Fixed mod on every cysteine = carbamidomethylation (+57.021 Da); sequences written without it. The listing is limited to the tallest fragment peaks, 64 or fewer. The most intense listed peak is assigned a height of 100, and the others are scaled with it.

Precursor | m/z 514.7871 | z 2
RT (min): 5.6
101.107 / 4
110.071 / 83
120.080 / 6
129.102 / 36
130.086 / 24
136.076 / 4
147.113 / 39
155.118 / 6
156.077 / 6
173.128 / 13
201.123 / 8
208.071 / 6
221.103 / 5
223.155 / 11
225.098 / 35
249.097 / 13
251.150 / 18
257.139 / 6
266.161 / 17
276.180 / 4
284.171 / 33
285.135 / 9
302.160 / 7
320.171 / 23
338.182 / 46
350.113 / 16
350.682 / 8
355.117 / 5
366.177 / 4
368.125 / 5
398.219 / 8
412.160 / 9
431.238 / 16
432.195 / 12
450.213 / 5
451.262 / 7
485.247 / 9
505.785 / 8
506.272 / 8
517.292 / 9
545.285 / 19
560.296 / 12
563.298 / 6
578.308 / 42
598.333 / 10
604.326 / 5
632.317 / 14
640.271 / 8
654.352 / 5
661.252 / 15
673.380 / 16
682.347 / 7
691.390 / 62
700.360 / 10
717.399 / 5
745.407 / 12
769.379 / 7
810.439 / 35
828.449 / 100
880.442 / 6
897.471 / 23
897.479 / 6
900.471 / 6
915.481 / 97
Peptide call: ISHLFFHK
Confidence in the match: 99%
Other candidates: none close
Formula: C51H73N13O10; Error: -0.7 ppm; Matched intensity: 75%; Backbone bonds with an ion: 7 of 7; Precursor neutral mass: 1027.560 Da
What each peak is:
ion	m/z
y6	828.449
y7	915.481
immonium H	110.071
y5	691.390
b3	338.182
y4	578.308
y1	147.113
y1-H2O	129.102
SH internal	225.098
y2	284.171
y1-NH3	130.086
b3-H2O	320.171
y7-H2O	897.471
HLFF internal	545.285
HL internal	251.150
y2-H2O	266.161
y3	431.238
a2	173.128
y4-H2O	560.296
b6	745.407
HL-CO internal	223.155
b5	598.333
FH internal	285.135
SHLF internal	485.247
precursor-H2O++	505.785
HLF internal	398.219
precursor-NH3++	506.272
b2	201.123
b4	451.262
immonium F	120.080
FH-CO internal	257.139
immonium K	101.107

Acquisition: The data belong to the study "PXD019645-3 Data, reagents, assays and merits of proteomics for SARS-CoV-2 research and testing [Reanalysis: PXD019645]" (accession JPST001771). Experimental condition: material: cells. The peptides result from digestion with trypsin. The instrument was Orbitrap Fusion Lumos.